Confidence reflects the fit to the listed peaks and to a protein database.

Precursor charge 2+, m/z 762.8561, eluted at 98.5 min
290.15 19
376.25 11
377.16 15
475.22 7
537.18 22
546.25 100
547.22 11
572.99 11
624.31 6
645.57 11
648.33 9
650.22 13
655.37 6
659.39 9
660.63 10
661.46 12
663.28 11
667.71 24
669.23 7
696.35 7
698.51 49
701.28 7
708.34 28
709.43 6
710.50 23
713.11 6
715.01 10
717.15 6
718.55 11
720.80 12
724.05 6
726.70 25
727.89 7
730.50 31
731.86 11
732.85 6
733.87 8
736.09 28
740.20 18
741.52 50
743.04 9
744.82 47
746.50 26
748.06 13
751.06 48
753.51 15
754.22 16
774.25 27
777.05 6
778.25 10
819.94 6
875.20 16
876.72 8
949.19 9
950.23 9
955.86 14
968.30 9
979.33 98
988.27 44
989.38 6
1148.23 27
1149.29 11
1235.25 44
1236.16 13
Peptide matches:
1. [TMT6plex]-C[Carbamidomethyl]GVPMTLC[Carbamidomethyl]SPSS | 0.99
Mods: a TMT 6/10/11-plex tag on the N-terminus, carbamidomethylation on C1 and carbamidomethylation on C8
Intensity explained: 43%
Bond coverage: 6 of 11
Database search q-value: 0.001
Protein match: Tripartite motif-containing protein 5 (TRIM5, Q9C035)
Ions assigned: 290.15 (y3), 377.16 (y4), 537.18 (y5), 546.25 (b3), 547.22 (b3 M+1), 650.22 (y6), 751.06 (y7), 774.25 (b5), 875.20 (b6), 979.33 (y9), 988.27 (b7), 989.38 (b7 M+1), 1148.23 (b8), 1149.29 (b8 M+1), 1235.25 (b9), 1236.16 (b9 M+1)

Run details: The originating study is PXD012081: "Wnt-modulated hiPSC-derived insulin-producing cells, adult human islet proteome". Organism of origin: Homo sapiens. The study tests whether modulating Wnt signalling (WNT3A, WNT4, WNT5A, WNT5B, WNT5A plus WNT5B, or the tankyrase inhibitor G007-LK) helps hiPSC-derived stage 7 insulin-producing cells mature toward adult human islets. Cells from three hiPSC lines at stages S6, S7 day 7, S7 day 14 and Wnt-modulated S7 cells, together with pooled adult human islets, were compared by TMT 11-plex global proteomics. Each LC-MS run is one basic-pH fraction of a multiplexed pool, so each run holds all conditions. The sample: run type: fraction series; material: hiPSC-derived pancreatic endocrine cells and adult pancreatic islets (mixed in TMT pool); extract: basic pH reversed-phase peptide fraction. Proteins were cut into peptides with trypsin. How were the spectra acquired? On Orbitrap Fusion, using CID. Fragment masses are of low resolution, good to about 0.5 m/z.